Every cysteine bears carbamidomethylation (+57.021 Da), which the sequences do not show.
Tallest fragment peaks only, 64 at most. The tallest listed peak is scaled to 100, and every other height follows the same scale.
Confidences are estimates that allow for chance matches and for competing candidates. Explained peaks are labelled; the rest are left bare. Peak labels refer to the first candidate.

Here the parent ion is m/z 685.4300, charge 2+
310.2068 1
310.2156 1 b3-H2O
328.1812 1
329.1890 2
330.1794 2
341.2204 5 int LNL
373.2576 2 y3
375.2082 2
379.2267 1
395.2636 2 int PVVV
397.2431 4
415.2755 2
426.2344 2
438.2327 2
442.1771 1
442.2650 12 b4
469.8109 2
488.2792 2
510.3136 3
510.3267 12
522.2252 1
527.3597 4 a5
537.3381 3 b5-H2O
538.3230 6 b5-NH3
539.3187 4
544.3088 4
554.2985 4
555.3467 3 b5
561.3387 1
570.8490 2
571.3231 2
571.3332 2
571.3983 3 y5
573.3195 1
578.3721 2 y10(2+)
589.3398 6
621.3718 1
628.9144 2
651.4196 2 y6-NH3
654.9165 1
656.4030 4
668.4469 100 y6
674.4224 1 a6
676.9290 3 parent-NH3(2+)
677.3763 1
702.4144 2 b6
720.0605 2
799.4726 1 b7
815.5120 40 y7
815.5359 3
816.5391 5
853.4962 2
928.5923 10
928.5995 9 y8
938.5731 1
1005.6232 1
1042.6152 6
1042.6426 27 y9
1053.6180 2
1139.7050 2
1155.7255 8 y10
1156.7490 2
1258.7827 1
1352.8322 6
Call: ITLNLFPVVVVR
Confidence: 99%
Elemental formula: C66H112N16O15
Monoisotopic mass: 1368.8493 Da
Error: -2.8 ppm
Intensity explained: 66%
Observed mass: 1368.845 Da
Order not fixed by the main ion series: I1-T2, V10-R12

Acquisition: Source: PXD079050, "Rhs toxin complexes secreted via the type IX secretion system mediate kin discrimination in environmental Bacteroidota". Material from Chryseobacterium nematophagum was analysed. Experimental condition: material: culture supernatant (secreted proteins); genotype: wild type; time: overnight culture; extract: TCA precipitation. The peptides result from digestion with trypsin. Acquisition instrument: timsTOF HT.